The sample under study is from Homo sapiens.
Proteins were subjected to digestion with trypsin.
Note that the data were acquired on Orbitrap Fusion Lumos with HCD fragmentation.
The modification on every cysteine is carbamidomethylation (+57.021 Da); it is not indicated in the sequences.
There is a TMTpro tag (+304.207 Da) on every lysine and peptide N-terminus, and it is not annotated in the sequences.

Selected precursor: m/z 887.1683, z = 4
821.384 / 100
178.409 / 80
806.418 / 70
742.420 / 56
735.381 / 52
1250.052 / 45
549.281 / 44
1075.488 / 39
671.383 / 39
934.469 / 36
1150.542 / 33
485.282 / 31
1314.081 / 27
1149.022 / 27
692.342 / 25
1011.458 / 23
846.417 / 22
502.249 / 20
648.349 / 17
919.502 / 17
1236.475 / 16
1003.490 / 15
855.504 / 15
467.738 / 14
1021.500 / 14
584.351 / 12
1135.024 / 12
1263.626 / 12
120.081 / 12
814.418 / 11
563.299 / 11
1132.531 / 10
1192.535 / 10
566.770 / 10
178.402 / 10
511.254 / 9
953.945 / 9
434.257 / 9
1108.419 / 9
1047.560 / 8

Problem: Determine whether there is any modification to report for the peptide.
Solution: Yes. To report: oxidation on M25.

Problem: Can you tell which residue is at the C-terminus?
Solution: It is arginine (R).

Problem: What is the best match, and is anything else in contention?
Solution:
#1 EEEEISELQEDDRDQFSDQLASVGM(ox)LGR (confidence 99%)

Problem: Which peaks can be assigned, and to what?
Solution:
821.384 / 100 [b4]
178.409 / 80 [none]
806.418 / 70 [y8]
742.420 / 56 [y8-CH4SO]
735.381 / 52 [y7]
1250.052 / 45 [b18^2]
549.281 / 44 [y5]
1075.488 / 39 [b15^2]
671.383 / 39 [y7-CH4SO]
934.469 / 36 [b5]
1150.542 / 33 [b7]
485.282 / 31 [y5-CH4SO]
1314.081 / 27 [b19^2]
1149.022 / 27 [b16^2]
692.342 / 25 [b3]
1011.458 / 23 [b14^2]
846.417 / 22 [none]
502.249 / 20 [none]
648.349 / 17 [y6]
919.502 / 17 [y9]
1236.475 / 16 [none]
1003.490 / 15 [b6-H2O]
855.504 / 15 [y9-CH4SO]
467.738 / 14 [none]
1021.500 / 14 [b6]
584.351 / 12 [y6-CH4SO]
1135.024 / 12 [none]
1263.626 / 12 [b8]
120.081 / 12 [F immonium]
814.418 / 11 [none]
563.299 / 11 [b2]
1132.531 / 10 [b7-H2O]
1192.535 / 10 [b17^2]
566.770 / 10 [none]
178.402 / 10 [none]
511.254 / 9 [none]
953.945 / 9 [b13^2]
434.257 / 9 [b1]
1108.419 / 9 [none]
1047.560 / 8 [y10]

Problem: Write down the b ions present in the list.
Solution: b1, b2, b3, b4, b5, b6, b7, b8, b13, b14, b15, b16, b17, b18 and b19.